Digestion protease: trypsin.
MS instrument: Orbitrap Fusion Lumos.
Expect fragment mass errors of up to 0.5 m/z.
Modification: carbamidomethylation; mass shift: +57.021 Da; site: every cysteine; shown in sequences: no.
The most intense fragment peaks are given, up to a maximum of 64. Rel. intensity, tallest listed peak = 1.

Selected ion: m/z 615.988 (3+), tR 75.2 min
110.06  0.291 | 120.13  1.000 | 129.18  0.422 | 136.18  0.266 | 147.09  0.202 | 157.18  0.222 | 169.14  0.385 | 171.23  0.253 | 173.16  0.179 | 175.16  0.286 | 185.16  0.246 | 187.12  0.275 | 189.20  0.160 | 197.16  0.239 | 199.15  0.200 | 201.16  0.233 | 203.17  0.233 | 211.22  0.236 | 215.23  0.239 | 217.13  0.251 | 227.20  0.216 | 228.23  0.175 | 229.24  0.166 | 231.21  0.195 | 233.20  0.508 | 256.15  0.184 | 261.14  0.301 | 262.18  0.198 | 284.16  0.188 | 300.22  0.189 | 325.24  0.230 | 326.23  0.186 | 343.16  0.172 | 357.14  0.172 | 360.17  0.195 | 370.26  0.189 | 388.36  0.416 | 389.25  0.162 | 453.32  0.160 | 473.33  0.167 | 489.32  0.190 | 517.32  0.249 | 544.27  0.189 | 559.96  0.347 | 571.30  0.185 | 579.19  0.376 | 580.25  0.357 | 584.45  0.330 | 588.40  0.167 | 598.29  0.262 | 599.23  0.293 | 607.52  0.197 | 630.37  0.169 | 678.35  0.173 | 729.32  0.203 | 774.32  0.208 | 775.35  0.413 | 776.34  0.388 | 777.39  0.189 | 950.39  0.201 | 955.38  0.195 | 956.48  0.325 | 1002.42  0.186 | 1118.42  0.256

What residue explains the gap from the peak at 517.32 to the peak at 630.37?
The peaks are 113.05 apart, matching leucine or isoleucine (L/I) with residue mass 113.08.

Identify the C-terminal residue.
The residue is arginine (R).

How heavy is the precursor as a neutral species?
1844.942 Da, which is the difference m/z − 1.00728 multiplied by 3.

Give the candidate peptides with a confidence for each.
LFAGAGIVPASSPVGEW[Dioxidation]R
Match confidence: fairly confident, 85%

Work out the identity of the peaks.
| m/z | ion |
|---|---|
| 120.13 | immonium F |
| 157.18 | y1-H2O |
| 175.16 | y1 |
| 197.16 | y2++ |
| 233.20 | a2 |
| 261.14 | b2 |
| 388.36 | y6++ |
| 489.32 | a6 |
| 517.32 | b6 |
| 579.19 | y4 |
| 630.37 | b7 |
| 678.35 | y5 |
| 729.32 | y14++ or b8 |
| 775.35 | y6 |